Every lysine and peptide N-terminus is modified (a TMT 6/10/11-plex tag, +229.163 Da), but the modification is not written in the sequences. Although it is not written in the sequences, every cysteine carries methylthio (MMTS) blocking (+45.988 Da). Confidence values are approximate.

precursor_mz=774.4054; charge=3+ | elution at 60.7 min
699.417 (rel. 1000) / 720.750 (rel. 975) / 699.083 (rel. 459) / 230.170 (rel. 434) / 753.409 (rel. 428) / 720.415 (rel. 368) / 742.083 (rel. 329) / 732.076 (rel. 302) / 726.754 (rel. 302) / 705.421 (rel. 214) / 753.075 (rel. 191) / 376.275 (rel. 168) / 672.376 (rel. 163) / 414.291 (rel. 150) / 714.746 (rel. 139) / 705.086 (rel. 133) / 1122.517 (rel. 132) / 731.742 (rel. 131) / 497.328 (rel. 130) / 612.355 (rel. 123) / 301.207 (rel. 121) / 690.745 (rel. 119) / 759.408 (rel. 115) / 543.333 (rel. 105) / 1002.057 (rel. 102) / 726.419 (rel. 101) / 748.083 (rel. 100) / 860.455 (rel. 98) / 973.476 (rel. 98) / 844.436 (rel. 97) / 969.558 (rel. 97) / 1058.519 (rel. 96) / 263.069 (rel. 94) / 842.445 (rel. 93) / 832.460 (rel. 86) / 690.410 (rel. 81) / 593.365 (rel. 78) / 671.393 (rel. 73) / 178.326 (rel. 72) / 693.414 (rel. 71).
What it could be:
1. AIT(+79.97)DAAM(+15.99)M(+15.99)AEELKK [0.90]
Monoisotopic mass: 2320.2028 Da
Precursor mass error: -3.6 ppm
Bonds covered: 3 of 13
Neutral mass: 2320.194 Da
Interpreted peaks: 230.170 [whole tag]; 301.207 [b1+]; 376.275 [y1+]; 414.291 [b2+]; 497.328 [b3-H3PO4+]; 612.355 [b4-H3PO4+]; 753.075 [p-CH4SO+++]; 753.409 [p-CH4SO+++ isotope]; 973.476 [b13++]

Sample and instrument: Source organism: Mus musculus. Recorded for this sample: strain: C57BL/6J; material: quadriceps muscle; extract: TiO2 phosphopeptide enrichment (acetyl-lysine flow-through); sex: female; mixed groups: young, aged, aged + Corylin, pooled reference. Digestion enzyme: trypsin. Analysis was carried out on Orbitrap Fusion Lumos.